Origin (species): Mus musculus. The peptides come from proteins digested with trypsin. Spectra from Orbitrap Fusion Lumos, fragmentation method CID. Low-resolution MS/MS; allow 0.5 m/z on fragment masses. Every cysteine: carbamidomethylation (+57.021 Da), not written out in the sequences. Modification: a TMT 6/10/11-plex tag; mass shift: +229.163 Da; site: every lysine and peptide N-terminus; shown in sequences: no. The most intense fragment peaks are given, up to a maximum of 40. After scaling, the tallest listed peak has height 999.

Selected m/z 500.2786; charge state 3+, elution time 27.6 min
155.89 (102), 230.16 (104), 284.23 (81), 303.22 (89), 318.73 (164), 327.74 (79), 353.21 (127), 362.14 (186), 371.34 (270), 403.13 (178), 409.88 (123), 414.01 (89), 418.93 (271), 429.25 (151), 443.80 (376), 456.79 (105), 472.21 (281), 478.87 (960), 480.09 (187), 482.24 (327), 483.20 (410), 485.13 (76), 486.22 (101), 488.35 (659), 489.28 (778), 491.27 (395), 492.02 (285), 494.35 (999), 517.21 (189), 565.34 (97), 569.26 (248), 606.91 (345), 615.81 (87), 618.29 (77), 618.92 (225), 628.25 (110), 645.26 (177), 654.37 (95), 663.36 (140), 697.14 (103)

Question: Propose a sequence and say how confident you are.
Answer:
1. LHSSSLQFTLH (99%)

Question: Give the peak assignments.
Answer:
155.89 → y1
517.21 → y4
645.26 → y5
284.23 → b3²⁺
654.37 → b4
327.74 → b4²⁺
492.02 → b7²⁺
565.34 → b8²⁺
615.81 → b9²⁺
418.93 → b6-H2O²⁺
606.91 → b9-H2O²⁺
663.36 → b10-H2O²⁺
494.35 → p-H2O³⁺

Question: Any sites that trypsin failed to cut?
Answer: No missed cleavages.